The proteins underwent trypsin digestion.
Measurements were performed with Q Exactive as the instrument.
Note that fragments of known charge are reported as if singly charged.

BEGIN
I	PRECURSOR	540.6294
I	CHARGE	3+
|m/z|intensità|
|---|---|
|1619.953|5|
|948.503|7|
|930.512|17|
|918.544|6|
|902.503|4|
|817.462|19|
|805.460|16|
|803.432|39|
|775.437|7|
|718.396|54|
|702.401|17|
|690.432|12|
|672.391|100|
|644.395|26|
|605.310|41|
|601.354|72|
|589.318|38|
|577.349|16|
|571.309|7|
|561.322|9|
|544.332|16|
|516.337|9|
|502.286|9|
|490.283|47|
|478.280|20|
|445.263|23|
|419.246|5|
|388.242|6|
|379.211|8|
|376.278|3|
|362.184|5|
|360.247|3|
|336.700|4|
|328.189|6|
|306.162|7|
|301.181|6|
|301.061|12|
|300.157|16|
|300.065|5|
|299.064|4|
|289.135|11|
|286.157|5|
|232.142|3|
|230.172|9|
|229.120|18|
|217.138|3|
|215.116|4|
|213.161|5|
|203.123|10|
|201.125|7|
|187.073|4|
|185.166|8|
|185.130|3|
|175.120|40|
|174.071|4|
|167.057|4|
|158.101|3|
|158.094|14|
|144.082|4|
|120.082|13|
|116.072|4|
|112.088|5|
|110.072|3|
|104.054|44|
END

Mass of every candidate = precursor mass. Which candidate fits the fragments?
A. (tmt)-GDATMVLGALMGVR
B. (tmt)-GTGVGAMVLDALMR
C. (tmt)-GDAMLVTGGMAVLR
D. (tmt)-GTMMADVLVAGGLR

Answer: B
Compare the matched b and y ions: 1 for A, 15 for B, 1 for C and 2 for D.

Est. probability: 0.99
Peak assignments:
imm. M 104.05
imm. R-NH3 112.09
y1-NH3 158.09
y1 175.12
AL internal 185.13
VL-CO internal 185.17
DA internal 187.07
LD-CO internal 201.13
VL internal 213.16
LD internal 229.12
intact tag 230.17
y2-NH3 289.14
LDA internal 300.16
y2 306.16
VLD internal 328.19
a2 360.25
b2 388.24
y3 419.25
b3 445.26
y4 490.28
a4 516.34
b4 544.33
b5 601.35
y5 605.31
a6 644.40
b6 672.39
y6 718.40
a7 775.44
b7 803.43
y7 817.46
b8 902.50
y8 948.50